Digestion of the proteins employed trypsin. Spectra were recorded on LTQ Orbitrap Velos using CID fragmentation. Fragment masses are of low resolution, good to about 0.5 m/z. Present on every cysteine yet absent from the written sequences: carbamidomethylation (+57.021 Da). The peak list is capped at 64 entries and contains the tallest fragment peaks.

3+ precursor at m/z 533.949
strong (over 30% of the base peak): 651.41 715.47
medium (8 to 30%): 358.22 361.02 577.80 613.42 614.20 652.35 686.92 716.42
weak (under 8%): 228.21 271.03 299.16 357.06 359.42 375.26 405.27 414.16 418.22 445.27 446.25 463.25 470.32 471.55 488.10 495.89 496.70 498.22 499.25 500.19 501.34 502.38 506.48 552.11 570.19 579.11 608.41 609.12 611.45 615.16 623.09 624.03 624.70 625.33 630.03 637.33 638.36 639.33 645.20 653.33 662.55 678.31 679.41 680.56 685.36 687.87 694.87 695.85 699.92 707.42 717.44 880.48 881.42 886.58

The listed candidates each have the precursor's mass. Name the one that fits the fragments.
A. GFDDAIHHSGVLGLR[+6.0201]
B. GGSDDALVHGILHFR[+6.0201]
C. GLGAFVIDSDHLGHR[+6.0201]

C, GLGAFVIDSDHLGHR[+6.0201]. Matching the b and y ions to the spectrum gives 4 for A, 2 for B and 13 for C.

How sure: 99%
Annotation: y3 at 375.26, y5 at 625.33, y10++ at 577.80, y11++ at 651.41, y12++ at 686.92, y13++ at 715.47, b3 at 228.21, b4 at 299.16, b5 at 446.25, b12++ at 613.42, y3-NH3 at 358.22, y3-NH3 isotope at 359.42